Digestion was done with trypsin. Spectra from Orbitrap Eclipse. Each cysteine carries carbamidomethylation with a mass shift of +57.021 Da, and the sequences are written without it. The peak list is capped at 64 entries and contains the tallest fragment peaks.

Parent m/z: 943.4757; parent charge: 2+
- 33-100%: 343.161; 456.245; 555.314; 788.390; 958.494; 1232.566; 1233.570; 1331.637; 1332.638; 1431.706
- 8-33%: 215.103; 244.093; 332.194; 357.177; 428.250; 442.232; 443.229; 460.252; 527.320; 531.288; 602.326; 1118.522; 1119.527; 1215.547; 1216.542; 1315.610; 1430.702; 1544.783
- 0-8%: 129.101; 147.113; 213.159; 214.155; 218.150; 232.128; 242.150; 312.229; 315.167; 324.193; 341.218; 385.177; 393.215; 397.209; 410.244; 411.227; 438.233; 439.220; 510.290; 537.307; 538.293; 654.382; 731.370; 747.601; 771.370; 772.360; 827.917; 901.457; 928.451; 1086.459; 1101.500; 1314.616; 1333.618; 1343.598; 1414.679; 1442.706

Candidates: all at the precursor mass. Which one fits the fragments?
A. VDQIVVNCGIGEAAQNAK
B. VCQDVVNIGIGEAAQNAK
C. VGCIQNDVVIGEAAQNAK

Option A. The number of matched b and y ions is 19 for A, 11 for B and 9 for C.

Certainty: 99%
Labelled peaks:
b3: 343.16
b4: 456.25
y12: 1232.57
y8: 788.39
y13: 1331.64
b5: 555.31
y10: 958.49
y11 iso1: 1119.53
y11: 1118.52
y6: 602.33
y14: 1430.70
DQ internal: 244.09
y5: 531.29
DQI internal: 357.18
a4: 428.25
y9-H2O++: 442.23
y4: 460.25
y3: 332.19
a5: 527.32
y12-NH3 iso1: 1216.54
y13-NH3 iso1: 1315.61
y12-NH3: 1215.55
y4-NH3: 443.23
b2: 215.10
b6: 654.38
y2: 218.15
y13-NH3: 1314.62
QI-CO internal: 214.16
a3: 315.17
y11-NH3: 1101.50
y7: 731.37
IV internal: 213.16
QI internal: 242.15
IVV internal: 312.23
QIV internal: 341.22
y16-NH3++: 827.92
b4-NH3: 439.22
y1: 147.11
b5-H2O: 537.31
b8: 928.45
b4-H2O: 438.23
y1-H2O: 129.10
y8-NH3: 771.37